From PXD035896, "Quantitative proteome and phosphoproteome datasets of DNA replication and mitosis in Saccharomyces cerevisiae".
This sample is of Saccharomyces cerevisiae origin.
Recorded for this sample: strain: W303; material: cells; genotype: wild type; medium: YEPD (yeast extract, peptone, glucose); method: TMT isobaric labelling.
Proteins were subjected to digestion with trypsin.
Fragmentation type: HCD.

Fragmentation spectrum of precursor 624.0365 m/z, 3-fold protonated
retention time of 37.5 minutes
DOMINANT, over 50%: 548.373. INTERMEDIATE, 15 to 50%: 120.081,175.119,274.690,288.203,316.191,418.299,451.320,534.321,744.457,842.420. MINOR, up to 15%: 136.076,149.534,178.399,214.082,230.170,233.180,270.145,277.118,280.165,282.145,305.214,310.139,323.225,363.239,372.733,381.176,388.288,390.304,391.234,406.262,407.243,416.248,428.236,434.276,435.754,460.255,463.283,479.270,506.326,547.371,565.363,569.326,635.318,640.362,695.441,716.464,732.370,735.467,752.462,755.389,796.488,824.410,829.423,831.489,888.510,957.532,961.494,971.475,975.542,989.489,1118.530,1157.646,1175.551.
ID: (tmtpro)-GTAPLSGSVTFPK(tmtpro) (98%)
Formula: C73[13C]14H142N16[15N]4O24; Explained intensity: 48%; Bonds covered: 10 of 12; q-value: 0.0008; Protein: Large ribosomal subunit protein uL1m (MRPL1, Q04599); Organism: Saccharomyces cerevisiae; Precursor neutral mass: 1869.088 Da; Residues the ladder does not order: G1-T2, P4-L5
Identified fragments:
120.081	immonium F
270.145	internal TAP
274.690	y2++
305.214	intact tag
451.320	y1
463.283	b2
506.326	a3
534.321	b3
548.373	y2
695.441	y3
716.464	a5
744.457	b5
796.488	y4
831.489	b6
888.510	b7
957.532	b8-H2O
975.542	b8
1157.646	b10-H2O